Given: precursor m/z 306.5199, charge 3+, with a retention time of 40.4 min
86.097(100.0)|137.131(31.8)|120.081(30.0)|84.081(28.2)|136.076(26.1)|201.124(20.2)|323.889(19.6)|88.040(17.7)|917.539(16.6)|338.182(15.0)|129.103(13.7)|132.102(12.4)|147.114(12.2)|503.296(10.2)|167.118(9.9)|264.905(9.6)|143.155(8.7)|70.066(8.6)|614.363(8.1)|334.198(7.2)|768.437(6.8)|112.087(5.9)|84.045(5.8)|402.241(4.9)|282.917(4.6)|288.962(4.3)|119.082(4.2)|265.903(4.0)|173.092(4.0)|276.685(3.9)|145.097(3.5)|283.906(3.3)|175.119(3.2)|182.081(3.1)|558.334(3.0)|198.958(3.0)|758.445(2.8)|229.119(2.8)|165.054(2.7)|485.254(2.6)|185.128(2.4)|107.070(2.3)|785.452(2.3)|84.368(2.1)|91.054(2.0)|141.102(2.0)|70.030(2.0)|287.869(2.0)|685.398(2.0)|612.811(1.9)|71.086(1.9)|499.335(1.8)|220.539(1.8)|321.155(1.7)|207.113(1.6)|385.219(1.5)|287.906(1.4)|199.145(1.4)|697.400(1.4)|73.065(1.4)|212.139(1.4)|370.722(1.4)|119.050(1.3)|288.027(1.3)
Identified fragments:
- imm(L/I), 86.097
- imm(K-NH3), 84.081
- a2, 201.124
- a1, 88.040
- prec, 917.539
- y1, 132.102
- b5, 614.363
- b6-H2O++, 334.198
- b7-H2O, 768.437
- imm(R-NH3), 112.087
- b2, 229.119
- b6, 685.398
- internal LRTK, 499.335
- b3, 385.219
First choice: DLRTKATI
Match probability: 50%
Other candidates: LDRKTTAL (45%)
The evidence is split between these peptides.

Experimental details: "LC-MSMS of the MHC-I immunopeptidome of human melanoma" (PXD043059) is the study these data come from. Source organism: Homo sapiens. Experimental condition: extract: MHC class I immunoprecipitated peptides. Digestion enzyme: none used. The mass spectrometer used for acquisition was orbitrap.